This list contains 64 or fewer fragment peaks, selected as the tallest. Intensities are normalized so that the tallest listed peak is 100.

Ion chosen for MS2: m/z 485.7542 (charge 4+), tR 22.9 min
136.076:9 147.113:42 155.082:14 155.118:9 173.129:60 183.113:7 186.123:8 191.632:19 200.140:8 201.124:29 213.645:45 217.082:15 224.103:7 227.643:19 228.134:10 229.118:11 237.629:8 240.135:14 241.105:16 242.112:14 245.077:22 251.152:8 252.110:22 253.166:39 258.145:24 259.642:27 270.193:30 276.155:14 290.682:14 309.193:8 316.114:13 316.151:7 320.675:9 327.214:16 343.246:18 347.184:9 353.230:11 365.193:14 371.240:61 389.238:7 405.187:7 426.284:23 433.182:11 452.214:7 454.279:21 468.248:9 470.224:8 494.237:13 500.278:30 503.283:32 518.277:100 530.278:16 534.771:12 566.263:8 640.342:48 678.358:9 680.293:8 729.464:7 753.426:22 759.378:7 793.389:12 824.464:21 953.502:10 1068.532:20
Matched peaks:
- b4, 518.277
- b3, 371.240
- int SL-CO, 173.129
- y5, 640.342
- y1, 147.113
- b2-NH3, 253.166
- y4, 503.283
- b2, 270.193
- int SL, 201.124
- b4 2+, 259.642
- y2-H2O, 258.145
- y6, 753.426
- int HN, 252.110
- int DE, 245.077
- y7, 824.464
- b4-CH4SO, 454.279
- y9, 1068.532
- a3, 343.246
- int DE-CO, 217.082
- int LHN, 365.193
- int PGS, 242.112
- y2, 276.155
- int PG, 155.082
- int HNLE, 494.237
- int DEA, 316.114
- y9 2+, 534.771
- b3-H2O, 353.230
- int LD, 229.118
- int NL, 228.134
- y8, 953.502
- y8-H2O 2+, 468.248
- y5 2+, 320.675
- int LH, 251.152
- int PGSLD, 470.224
- int NL-CO, 200.140
- b3 2+, 186.123
- int PGS-H2O, 224.103
- int SL-H2O, 183.113
- y3, 389.238
- b7, 759.378
- int SLD, 316.151
Best candidate: IRTM(+15.99)PGSLDEALHNLEK
Confidence in the match: near certain
Modified residues: oxidation on M4
Elemental formula: C82H138N24O28S
Mass error: +2.3 ppm
Bonds covered: 13 of 16
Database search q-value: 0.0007
Protein's organism: Nitrospira moscoviensis
Precursor neutral mass: 1938.988 Da

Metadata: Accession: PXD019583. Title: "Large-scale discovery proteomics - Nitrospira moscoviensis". The sample derives from Nitrospira moscoviensis. Experimental condition: strain: M-1; genome: NZ_CP011801.1; material: cells; medium: NOB mineral salts medium with nitrite; setting: membrane bioreactor, steady state; extract: membrane protein fraction (DDM solubilised). The proteins were cleaved with trypsin. Note that the instrument was Q Exactive.